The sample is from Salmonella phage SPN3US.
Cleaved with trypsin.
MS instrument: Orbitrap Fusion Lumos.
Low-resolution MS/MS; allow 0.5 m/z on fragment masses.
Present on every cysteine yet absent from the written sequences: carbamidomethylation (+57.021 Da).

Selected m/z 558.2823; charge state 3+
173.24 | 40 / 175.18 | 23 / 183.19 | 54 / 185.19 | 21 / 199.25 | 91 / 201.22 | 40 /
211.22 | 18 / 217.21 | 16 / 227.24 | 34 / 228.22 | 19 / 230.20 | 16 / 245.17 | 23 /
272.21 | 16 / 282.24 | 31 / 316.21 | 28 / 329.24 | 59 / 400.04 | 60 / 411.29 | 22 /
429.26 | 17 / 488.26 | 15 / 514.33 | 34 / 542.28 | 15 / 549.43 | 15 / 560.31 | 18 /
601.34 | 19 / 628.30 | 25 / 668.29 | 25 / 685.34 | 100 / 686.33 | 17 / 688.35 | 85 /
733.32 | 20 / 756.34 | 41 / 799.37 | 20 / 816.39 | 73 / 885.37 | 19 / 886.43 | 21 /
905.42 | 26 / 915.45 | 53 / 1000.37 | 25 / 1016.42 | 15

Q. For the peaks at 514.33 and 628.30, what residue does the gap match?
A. Gap: 113.97 | Match: asparagine (N) | Residue mass: 114.04

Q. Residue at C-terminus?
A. Arginine [R].

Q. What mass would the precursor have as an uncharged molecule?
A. 1671.825 Da, which is the difference m/z − 1.00728 multiplied by 3.

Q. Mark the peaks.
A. y1 = 175.18; a2 = 199.25; b2 = 227.24; y2 = 272.21; y3 = 329.24; y4 = 400.04; b4-H2O = 411.29; b4 = 429.26; y5 = 514.33; b5-H2O = 542.28; b5 = 560.31; y6 = 628.30; y7-NH3 = 668.29; y7 = 685.34; y7 isotope = 686.33; y8 = 756.34; y9 = 885.37; y10 = 1000.37

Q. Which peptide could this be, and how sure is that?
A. LITTMLDEAGNNAGPR - 0.99